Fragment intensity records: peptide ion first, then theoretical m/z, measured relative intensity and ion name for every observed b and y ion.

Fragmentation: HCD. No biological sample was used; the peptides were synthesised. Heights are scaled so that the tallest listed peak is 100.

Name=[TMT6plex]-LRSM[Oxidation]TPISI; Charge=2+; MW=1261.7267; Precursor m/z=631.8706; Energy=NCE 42
#Mass;Rel. Int.;assignment
132.102;50.00;y1
219.134;100.00;y2
343.254;20.00;b1
367.215;10.00;b4++
417.739;22.50;b5++
429.271;20.00;y4
466.265;17.50;b6++
499.355;10.00;b2
522.807;25.00;b7++
530.318;2.50;y5
566.323;10.00;b8++
586.387;10.00;b3
733.423;2.50;b4
834.471;10.00;b5
931.523;5.00;b6
1044.607;22.50;b7

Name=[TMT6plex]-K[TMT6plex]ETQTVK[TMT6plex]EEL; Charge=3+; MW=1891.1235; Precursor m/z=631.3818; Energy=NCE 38
#Mass;Rel. Int.;assignment
132.102;10.00;y1
294.218;21.00;b1++
358.739;100.00;b2++
409.263;43.99;b3++
473.292;66.99;b4++
523.816;60.99;b5++
573.350;58.98;b6++
587.428;10.00;b1
716.471;13.00;b2
747.445;70.02;y4
817.518;10.00;b3
846.513;45.00;y5
945.577;15.00;b4
947.561;37.99;y6
1046.625;16.00;b5
1075.620;10.00;y7
1145.693;12.00;b6
1176.667;10.00;y8
1305.710;6.00;y9

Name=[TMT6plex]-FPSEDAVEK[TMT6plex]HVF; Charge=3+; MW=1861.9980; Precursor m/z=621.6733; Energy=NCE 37
#Mass;Rel. Int.;assignment
166.086;3.00;y1
265.155;4.00;y2
377.239;33.01;b1
380.239;1.00;y4++
402.214;6.00;y3
444.761;2.00;y5++
474.291;1.00;b2
529.813;2.00;y7++
561.323;12.00;b3
690.366;15.00;b4
731.403;100.00;b9++
743.891;5.00;y11++
759.471;10.00;y4
799.933;10.00;b10++
805.393;77.00;b5
849.467;1.00;b11++
876.430;54.00;b6
888.514;13.00;y5
975.498;11.00;b7
987.582;4.00;y6
1058.620;3.00;y7
1104.541;11.00;b8
1173.646;1.00;y8

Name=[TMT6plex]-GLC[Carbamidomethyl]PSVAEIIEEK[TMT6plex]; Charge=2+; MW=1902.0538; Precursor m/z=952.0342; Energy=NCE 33
#Mass;Rel. Int.;assignment
287.192;25.00;b1
376.276;75.98;y1
400.276;50.00;b2
505.318;54.00;y2
560.306;100.00;b3
634.361;52.98;y3
744.391;23.00;b5
747.445;40.99;y4
843.460;32.01;b6
860.529;31.01;y5
914.497;29.00;b7
989.572;26.00;y6
1043.539;58.98;b8
1060.609;45.00;y7
1156.623;39.99;b9
1159.677;7.00;y8
1246.709;6.00;y9
1269.707;24.00;b10
1343.762;68.02;y10
1398.750;17.00;b11
1503.793;20.00;y11
1527.793;15.00;b12

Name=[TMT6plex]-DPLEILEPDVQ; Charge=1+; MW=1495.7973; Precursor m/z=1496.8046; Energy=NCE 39
#Mass;Rel. Int.;assignment
147.076;4.00;y1
246.145;3.00;y2
345.197;81.98;b1
442.250;12.00;b2
458.225;4.00;y4
555.334;23.00;b3
684.377;100.00;b4
797.461;33.01;b5
910.545;14.00;b6
1039.587;5.00;b7

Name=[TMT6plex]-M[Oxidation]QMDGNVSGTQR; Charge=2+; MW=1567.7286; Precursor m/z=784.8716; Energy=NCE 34
#Mass;Rel. Int.;assignment
175.119;34.01;y1
303.178;7.00;y2
377.206;3.00;b1
505.264;2.00;b2
548.279;12.00;y5
636.305;3.00;b3
647.347;6.00;y6
751.332;7.00;b4
761.390;8.00;y7
808.353;2.00;b5
818.411;100.00;y8
922.396;8.00;b6
933.438;16.00;y9
1021.464;4.00;b7
1064.479;8.00;y10
1108.496;2.00;b8
1165.518;1.00;b9
1192.537;10.00;y11
1266.566;1.00;b10

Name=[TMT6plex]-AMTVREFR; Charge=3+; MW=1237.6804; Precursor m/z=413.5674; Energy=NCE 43
#Mass;Rel. Int.;assignment
175.119;81.01;y1
226.119;5.00;y3++
301.207;100.00;b1
304.169;6.00;y4++
322.187;87.99;y2
353.703;6.00;y5++
394.736;17.00;b5++
432.248;58.98;b2
451.230;22.00;y3
459.257;4.00;b6++
469.747;7.00;y7++
533.295;31.01;b3
632.364;4.00;b4
807.447;1.00;y6

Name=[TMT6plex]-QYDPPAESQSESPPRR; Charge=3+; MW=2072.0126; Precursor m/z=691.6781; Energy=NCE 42
#Mass;Rel. Int.;assignment
175.119;26.00;y1
263.166;5.00;y4++
306.682;10.00;y5++
358.229;21.00;b1
414.720;2.00;y7++
428.273;3.00;y3
478.749;2.00;y8++
521.292;12.00;b2
522.265;8.00;y9++
525.326;6.00;y4
586.786;2.00;y10++
612.358;6.00;y5
622.305;2.00;y11++
636.319;100.00;b3
670.831;13.00;y12++
719.358;48.00;y13++
733.372;15.00;b4
741.400;2.00;y6
828.432;3.00;y7
901.462;5.00;b6
1030.504;2.00;b7
1043.523;2.00;y9
1117.536;1.00;b8

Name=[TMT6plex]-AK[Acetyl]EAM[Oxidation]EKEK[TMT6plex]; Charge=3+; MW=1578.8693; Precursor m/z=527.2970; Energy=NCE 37
#Mass;Rel. Int.;assignment
236.160;8.00;b2++
300.681;17.00;b3++
301.207;6.00;b1
317.210;18.01;y3++
336.200;22.00;b4++
376.276;58.01;y1
381.732;8.00;y4++
409.718;3.00;b5++
455.249;4.00;y5++
471.313;29.00;b2
490.768;12.00;y6++
505.318;100.00;y2
600.355;68.99;b3
602.808;3.00;b8++
633.413;35.01;y3
640.342;4.00;y8++
671.393;58.98;b4
762.456;20.00;y4
818.428;9.00;b5
947.471;7.00;b6

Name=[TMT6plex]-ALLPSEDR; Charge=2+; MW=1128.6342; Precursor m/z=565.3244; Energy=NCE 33
#Mass;Rel. Int.;assignment
175.119;100.00;y1
290.146;75.00;y2
301.207;30.00;b1
414.291;35.01;b2
419.188;1.00;y3
506.221;1.00;y4
527.375;62.99;b3
603.273;17.00;y5
711.460;4.00;b5
716.357;6.00;y6
829.441;7.00;y7
840.503;12.00;b6
955.530;13.00;b7

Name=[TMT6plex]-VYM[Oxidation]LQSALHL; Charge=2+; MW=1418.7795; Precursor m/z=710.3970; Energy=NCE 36
#Mass;Rel. Int.;assignment
132.102;2.00;y1
269.161;100.00;y2
329.239;21.00;b1
382.245;11.00;y3
453.282;4.00;y4
492.302;14.00;b2
639.337;21.00;b3
752.421;17.00;b4
880.480;7.00;b5
967.512;11.00;b6
1038.549;25.00;b7
1151.633;15.00;b8

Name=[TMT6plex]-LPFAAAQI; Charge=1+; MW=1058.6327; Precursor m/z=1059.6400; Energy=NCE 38
#Mass;Rel. Int.;assignment
260.160;3.00;y2
331.198;1.00;y3
343.254;100.00;b1
440.307;10.00;b2
587.375;20.00;b3
658.413;23.00;b4
717.393;2.00;y7
729.450;15.00;b5
800.487;6.00;b6
928.545;2.00;b7

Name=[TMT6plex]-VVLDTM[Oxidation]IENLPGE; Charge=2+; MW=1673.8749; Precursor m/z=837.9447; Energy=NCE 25
#Mass;Rel. Int.;assignment
205.082;3.00;y2
302.135;100.00;y3
329.239;1.00;b1
415.219;4.00;y4
428.307;1.00;b2
541.391;1.00;b3
656.418;3.00;b4
757.466;2.00;b5
904.501;7.00;b6
1017.585;4.00;b7
1146.628;3.00;b8
1260.671;4.00;b9
1373.755;16.00;b10